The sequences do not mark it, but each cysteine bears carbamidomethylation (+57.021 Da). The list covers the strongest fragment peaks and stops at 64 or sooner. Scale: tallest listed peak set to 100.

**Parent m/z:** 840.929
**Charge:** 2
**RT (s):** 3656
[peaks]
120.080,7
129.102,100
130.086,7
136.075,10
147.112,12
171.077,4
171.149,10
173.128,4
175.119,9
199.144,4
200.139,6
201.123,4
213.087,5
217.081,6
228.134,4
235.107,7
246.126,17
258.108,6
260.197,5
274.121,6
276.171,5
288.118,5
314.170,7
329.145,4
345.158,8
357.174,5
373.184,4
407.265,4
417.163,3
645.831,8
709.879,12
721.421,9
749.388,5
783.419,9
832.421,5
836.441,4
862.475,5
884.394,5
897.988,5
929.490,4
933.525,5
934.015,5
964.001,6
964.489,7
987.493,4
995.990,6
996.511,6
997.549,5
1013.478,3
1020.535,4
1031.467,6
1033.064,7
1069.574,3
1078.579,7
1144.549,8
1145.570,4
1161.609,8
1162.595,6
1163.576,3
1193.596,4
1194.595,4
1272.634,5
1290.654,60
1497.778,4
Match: DFKPDLEDGEKFLK, 0.99
Modifications: none; Formula: C77H117N17O25; Explained intensity: 52%; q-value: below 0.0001; Protein match: Rab proteins geranylgeranyltransferase component A (100116455, A0A7M7G2A1); Species: Nasonia vitripennis; Neutral mass: 1679.843 Da; Residues whose order the peaks leave open: L6-E7, G9-K11
Marked peaks: [(147.112, "y1"), (260.197, "y2"), (407.265, "y3"), (721.421, "y6"), (836.441, "y7"), (1078.579, "y9"), (1193.596, "y10"), (1290.654, "y11"), (645.831, "y11^2+"), (709.879, "y12^2+"), (783.419, "y13^2+"), (129.102, "y1-18"), (130.086, "y1-17"), (1272.634, "y11-18"), (373.184, "b3-18"), (235.107, "a2"), (832.421, "precursor-17^2+"), (120.080, "F immonium"), (1194.595, "y10 iso1")]

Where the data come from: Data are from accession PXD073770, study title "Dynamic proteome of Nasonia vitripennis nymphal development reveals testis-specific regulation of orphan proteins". In terms of species, the sample is from Nasonia vitripennis. Proteins were subjected to digestion with trypsin. The instrument in this experiment was Q Exactive HF.